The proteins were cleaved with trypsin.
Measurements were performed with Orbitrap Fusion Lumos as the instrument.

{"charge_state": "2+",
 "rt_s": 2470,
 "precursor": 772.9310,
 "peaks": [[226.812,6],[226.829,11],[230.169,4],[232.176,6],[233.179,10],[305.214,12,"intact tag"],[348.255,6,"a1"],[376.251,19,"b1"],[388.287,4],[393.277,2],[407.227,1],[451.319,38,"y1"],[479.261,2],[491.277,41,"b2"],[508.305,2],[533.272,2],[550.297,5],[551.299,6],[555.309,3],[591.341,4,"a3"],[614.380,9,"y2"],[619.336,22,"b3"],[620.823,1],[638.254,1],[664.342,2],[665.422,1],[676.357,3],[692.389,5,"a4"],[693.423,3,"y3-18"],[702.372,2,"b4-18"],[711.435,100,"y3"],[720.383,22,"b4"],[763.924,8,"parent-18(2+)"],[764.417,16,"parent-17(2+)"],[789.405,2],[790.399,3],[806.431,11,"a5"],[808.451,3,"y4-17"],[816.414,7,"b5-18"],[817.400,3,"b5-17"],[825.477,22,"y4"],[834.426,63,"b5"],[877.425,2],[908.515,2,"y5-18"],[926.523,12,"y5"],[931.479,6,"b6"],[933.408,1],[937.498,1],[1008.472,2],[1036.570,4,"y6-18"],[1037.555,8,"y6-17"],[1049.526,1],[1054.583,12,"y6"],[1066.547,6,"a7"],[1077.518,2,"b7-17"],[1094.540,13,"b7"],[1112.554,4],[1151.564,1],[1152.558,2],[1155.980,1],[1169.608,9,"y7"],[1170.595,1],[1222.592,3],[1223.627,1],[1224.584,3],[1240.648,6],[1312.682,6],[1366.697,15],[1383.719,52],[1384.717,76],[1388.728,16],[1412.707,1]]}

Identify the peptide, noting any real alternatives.
(+304.21)-ADQTNPYK(+304.21), 99%

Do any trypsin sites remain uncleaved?
Missed cleavages: none.

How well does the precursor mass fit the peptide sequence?
The error is -1.1 ppm, given a calculated m/z of 772.9319.